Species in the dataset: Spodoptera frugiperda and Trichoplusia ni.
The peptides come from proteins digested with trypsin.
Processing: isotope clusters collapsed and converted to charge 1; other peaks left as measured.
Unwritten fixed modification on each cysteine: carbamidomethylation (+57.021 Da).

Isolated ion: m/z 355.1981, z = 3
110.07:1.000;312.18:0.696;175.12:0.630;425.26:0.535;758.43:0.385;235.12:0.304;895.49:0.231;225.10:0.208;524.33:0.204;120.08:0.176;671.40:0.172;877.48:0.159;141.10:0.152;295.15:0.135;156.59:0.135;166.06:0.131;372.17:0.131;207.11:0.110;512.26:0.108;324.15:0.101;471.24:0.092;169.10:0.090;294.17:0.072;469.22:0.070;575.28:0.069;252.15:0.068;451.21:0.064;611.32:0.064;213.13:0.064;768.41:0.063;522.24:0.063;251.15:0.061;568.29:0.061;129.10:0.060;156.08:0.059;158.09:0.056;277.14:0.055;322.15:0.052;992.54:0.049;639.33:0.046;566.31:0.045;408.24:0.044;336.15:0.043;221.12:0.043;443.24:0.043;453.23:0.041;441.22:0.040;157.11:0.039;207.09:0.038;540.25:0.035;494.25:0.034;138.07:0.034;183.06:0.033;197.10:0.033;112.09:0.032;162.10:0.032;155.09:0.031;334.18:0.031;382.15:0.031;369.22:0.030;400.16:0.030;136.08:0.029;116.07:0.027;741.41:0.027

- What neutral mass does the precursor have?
  Subtract 1.00728 from the m/z and multiply the result by 3: 1062.572 Da.

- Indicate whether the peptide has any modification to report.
  No modification to report.

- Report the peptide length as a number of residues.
  Peptide length = 9 residues.

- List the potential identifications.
  APHSFVIHR (confidence 0.99)

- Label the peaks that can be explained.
  m/z 110.07: imm(H)
m/z 112.09: imm(R-NH3)
m/z 120.08: imm(F)
m/z 141.10: a_2
m/z 156.59: y_2²⁺
m/z 157.11: y_1-H2O
m/z 158.09: y_1-NH3
m/z 169.10: b_2
m/z 175.12: y_1
m/z 197.10: int HS-CO
m/z 207.09: int HS-H2O
m/z 213.13: y_3²⁺
m/z 225.10: int HS
m/z 235.12: int PH
m/z 251.15: int IH
m/z 294.17: y_2-H2O
m/z 295.15: y_2-NH3
m/z 312.18: y_2
m/z 322.15: int PHS
m/z 334.18: int SFV
m/z 372.17: int HSF
m/z 408.24: y_3-NH3
m/z 425.26: y_3
m/z 469.22: int PHSF
m/z 471.24: int HSFV
m/z 522.24: b_5-H2O
m/z 524.33: y_4
m/z 568.29: int PHSFV
m/z 639.33: b_6
m/z 671.40: y_5
m/z 741.41: y_6-NH3
m/z 758.43: y_6
m/z 877.48: y_7-H2O
m/z 895.49: y_7
m/z 992.54: y_8

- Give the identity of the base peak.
  The annotation at m/z 110.07 is imm(H), which stands for the immonium ion of histidine.